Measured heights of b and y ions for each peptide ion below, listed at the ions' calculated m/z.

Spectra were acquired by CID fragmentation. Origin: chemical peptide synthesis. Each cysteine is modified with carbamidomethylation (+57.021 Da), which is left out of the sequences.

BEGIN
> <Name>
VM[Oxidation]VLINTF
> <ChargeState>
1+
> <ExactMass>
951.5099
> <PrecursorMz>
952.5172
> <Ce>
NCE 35
[346.180, 16%] b3
[381.177, 2%] y3
[459.264, 63%] b4
[494.261, 8%] y4
[572.348, 100%] b5
[607.345, 5%] y5
[686.391, 50%] b6
[706.413, 24%] y6
[787.438, 89%] b7
END

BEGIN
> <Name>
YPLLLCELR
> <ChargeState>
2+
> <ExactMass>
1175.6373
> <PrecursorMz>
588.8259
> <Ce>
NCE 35
[175.119, 5%] y1
[261.123, 15%] b2
[288.203, 29%] y2
[289.142, 2%] y4++
[345.684, 6%] y5++
[374.207, 13%] b3
[402.226, 5%] y6++
[417.246, 11%] y3
[458.768, 56%] y7++
[487.292, 29%] b4
[507.294, 98%] y8++
[577.276, 100%] y4
[600.376, 11%] b5
[690.360, 78%] y5
[760.406, 15%] b6
[803.444, 41%] y6
[889.449, 24%] b7
[916.528, 43%] y7
[1002.533, 7%] b8
[1013.581, 6%] y8
END

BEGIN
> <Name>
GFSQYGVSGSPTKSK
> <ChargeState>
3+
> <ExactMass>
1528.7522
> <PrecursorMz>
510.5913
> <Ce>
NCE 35
[205.097, 8%] b2
[292.129, 1%] b3
[396.217, 3%] y8++
[474.261, 7%] y10++
[555.793, 7%] y11++
[560.340, 2%] y5
[619.822, 7%] y12++
[663.338, 100%] y13++
END

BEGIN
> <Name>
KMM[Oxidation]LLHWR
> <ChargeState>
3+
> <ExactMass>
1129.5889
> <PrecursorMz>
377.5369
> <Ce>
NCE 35
[130.575, 6%] b2++
[175.119, 15%] y1
[249.632, 23%] y3++
[260.143, 2%] b2
[306.174, 6%] y4++
[317.177, 9%] b5++
[361.198, 51%] y2
[362.716, 32%] y5++
[385.706, 9%] b6++
[407.178, 6%] b3
[436.234, 23%] y6++
[478.746, 9%] b7++
[498.257, 34%] y3
[501.754, 100%] y7++
[520.262, 13%] b4
[611.341, 4%] y4
[633.346, 6%] b5
[724.425, 2%] y5
END

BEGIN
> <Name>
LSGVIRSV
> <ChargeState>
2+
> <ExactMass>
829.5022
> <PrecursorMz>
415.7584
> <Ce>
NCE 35
[201.123, 39%] b2
[205.118, 4%] y2
[258.145, 3%] b3
[315.700, 3%] y6++
[357.213, 44%] b4
[359.216, 7%] y7++
[361.219, 16%] y3
[470.297, 8%] b5
[474.303, 88%] y4
[573.372, 7%] y5
[626.398, 6%] b6
[630.393, 100%] y6
[713.430, 3%] b7
[717.425, 22%] y7
END

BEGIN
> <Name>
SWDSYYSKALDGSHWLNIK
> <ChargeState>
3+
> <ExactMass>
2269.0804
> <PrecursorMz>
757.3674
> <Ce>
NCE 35
[260.197, 1%] y2
[274.119, 9%] b2
[374.240, 4%] y3
[389.146, 5%] b3
[405.735, 7%] y6++
[476.178, 2%] b4
[477.761, 14%] y8++
[487.324, 5%] y4
[535.275, 4%] y9++
[544.738, 1%] b9++
[591.817, 2%] y10++
[627.336, 3%] y11++
[639.241, 2%] b5
[673.403, 12%] y5
[687.304, 1%] b12++
[691.383, 4%] y12++
[730.820, 3%] b13++
[734.899, 15%] y13++
[799.350, 5%] b14++
[802.304, 1%] b6
[810.462, 5%] y6
[816.431, 25%] y14++
[889.336, 3%] b7
[892.389, 3%] b15++
[897.962, 17%] y15++
[941.478, 35%] y16++
[948.931, 5%] b16++
[954.516, 11%] y8
[998.992, 100%] y17++
[1005.953, 9%] b17++
[1062.495, 5%] b18++
[1069.542, 7%] y9
[1088.468, 2%] b9
[1182.627, 7%] y10
[1201.552, 1%] b10
[1253.664, 3%] y11
[1316.579, 11%] b11
END

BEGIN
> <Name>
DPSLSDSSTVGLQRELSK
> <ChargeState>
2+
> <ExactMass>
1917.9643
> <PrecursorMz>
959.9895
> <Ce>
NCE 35
[500.235, 2%] b5
[615.262, 1%] b6
[632.373, 1%] y5
[652.862, 2%] y12++
[753.892, 5%] y14++
[760.431, 2%] y6
[810.434, 2%] y15++
[853.950, 8%] y16++
[902.476, 100%] y17++
[930.537, 5%] y8
[1029.605, 1%] y9
[1130.653, 1%] y10
[1217.685, 1%] y11
[1304.717, 6%] y12
[1506.776, 2%] y14
END